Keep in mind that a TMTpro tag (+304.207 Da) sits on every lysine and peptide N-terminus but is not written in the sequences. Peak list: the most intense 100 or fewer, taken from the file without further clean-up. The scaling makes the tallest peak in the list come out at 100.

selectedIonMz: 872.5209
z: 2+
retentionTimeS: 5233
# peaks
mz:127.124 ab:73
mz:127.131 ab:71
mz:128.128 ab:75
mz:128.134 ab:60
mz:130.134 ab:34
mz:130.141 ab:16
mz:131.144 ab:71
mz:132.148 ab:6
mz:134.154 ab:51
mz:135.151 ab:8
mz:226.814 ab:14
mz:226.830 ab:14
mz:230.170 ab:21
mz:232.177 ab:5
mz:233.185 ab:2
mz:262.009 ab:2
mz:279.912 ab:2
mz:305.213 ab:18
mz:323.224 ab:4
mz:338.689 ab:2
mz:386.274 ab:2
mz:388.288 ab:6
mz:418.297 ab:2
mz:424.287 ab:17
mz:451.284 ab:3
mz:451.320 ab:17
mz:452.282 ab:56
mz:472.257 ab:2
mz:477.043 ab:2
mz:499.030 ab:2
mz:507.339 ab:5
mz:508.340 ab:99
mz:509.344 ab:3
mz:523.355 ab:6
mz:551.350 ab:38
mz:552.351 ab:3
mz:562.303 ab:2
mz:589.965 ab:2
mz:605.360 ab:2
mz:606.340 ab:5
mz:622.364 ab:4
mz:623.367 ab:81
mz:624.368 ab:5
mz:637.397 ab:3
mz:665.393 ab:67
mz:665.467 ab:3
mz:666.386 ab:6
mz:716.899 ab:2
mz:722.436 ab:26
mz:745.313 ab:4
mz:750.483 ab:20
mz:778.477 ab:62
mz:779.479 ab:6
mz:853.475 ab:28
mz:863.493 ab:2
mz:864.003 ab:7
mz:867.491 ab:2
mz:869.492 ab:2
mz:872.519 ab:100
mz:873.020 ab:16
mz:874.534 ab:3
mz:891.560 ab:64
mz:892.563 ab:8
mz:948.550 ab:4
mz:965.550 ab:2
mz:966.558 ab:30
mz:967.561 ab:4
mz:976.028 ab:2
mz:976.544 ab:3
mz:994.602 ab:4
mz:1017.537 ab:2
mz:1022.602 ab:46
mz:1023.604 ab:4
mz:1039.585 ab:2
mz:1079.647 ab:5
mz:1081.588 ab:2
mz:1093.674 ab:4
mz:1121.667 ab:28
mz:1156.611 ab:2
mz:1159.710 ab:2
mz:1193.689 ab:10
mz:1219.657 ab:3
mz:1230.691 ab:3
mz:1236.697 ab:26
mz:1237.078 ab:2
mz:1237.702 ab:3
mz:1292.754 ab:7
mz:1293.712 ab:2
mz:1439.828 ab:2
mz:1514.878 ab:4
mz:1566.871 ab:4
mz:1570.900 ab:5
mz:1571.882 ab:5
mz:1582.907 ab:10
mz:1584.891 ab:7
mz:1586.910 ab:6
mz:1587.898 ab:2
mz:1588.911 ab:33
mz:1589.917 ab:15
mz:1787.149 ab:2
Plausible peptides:
- FVNILMVDGK: near certain
Formula: C68[13C]14H136N14[15N]4O20S | Mass error: +1.3 ppm | Explained intensity: 85% | Bonds covered: 9 of 9 | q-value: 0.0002 | Precursor neutral mass: 1743.027 Da
Peaks accounted for: {"451.320": "y1 +K", "508.340": "y2 +G", "623.367": "y3 +D", "722.436": "y4 +V", "853.475": "y5 +M", "966.558": "y6 +L", "1079.647": "y7 +I", "1193.689": "y8 +N", "1292.754": "y9 +V", "452.282": "b1 +F", "551.350": "b2 +V", "665.393": "b3 +N", "778.477": "b4 +I", "891.560": "b5 +L", "1022.602": "b6 +M", "1121.667": "b7 +V", "1236.697": "b8 +D", "1293.712": "b9 +G", "605.360": "y3-H2O", "606.340": "y3-NH3", "948.550": "y6-H2O", "874.534": "b5-NH3", "424.287": "a1", "523.355": "a2", "637.397": "a3", "750.483": "a4", "994.602": "a6", "1093.674": "a7", "864.003": "parent-NH3++", "872.519": "parent++", "472.257": "NILM internal", "305.213": "cleaved tag", "127.124": "tag reporter", "127.131": "tag reporter", "128.128": "tag reporter", "128.134": "tag reporter", "130.134": "tag reporter", "130.141": "tag reporter", "131.144": "tag reporter", "132.148": "tag reporter", "134.154": "tag reporter", "135.151": "tag reporter", "509.344": "y2 M+1", "552.351": "b2 M+1", "624.368": "y3 M+1", "779.479": "b4 M+1", "873.020": "parent++ M+1", "892.563": "b5 M+1", "967.561": "y6 M+1", "1023.604": "b6 M+1", "1237.702": "b8 M+1"}

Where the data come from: The proteins underwent trypsin digestion. MS used: Orbitrap Fusion Lumos.